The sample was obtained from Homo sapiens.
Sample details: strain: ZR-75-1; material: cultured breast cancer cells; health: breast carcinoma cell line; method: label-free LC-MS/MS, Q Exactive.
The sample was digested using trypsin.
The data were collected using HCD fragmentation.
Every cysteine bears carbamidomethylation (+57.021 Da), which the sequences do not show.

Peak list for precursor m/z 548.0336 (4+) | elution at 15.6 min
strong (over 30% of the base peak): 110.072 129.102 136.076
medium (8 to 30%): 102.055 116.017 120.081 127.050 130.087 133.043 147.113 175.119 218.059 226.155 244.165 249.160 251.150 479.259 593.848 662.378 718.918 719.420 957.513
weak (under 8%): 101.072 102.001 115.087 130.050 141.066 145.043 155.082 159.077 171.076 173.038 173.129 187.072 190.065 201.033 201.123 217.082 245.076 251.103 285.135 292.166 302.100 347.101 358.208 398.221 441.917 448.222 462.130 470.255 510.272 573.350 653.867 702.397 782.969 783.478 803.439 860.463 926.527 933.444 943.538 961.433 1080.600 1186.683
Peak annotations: 147.11 = y1 +K; 244.17 = y2 +P; 358.21 = y3 +N; 926.53 = y7; 1186.68 = y9 +FI; 593.85 = y9(2+); 662.38 = y10(2+) +H; 441.92 = y10(3+); 718.92 = y11(2+) +L; 782.97 = y12(2+) +K; 218.06 = b2 +CG; 347.10 = b3 +E; 462.13 = b4 +D; 129.10 = y1-18; 130.09 = y1-17; 226.16 = y2-18; 653.87 = y10-17(2+); 133.04 = a1; 190.07 = a2; 159.08 = internal GE-28; 187.07 = internal GE; 217.08 = internal ED-28; 245.08 = internal ED; 251.15 = internal LH; 285.14 = internal HF; 292.17 = internal YK; 302.10 = internal GED; 398.22 = internal LHF; 102.06 = imm(E); 110.07 = imm(H); 120.08 = imm(F); 136.08 = imm(Y); 719.42 = y11(2+) 13C
Top candidate: CGEDYKLHFIFRHKNPK (very strong, 99%)
PTMs: only the fixed ones; Formula: C100H149N29O25S; Monoisotopic mass: 2188.1000 Da; Mass error: +2.4 ppm; Explained intensity: 72%; Backbone bonds with an ion: 11 of 16; Species: Homo sapiens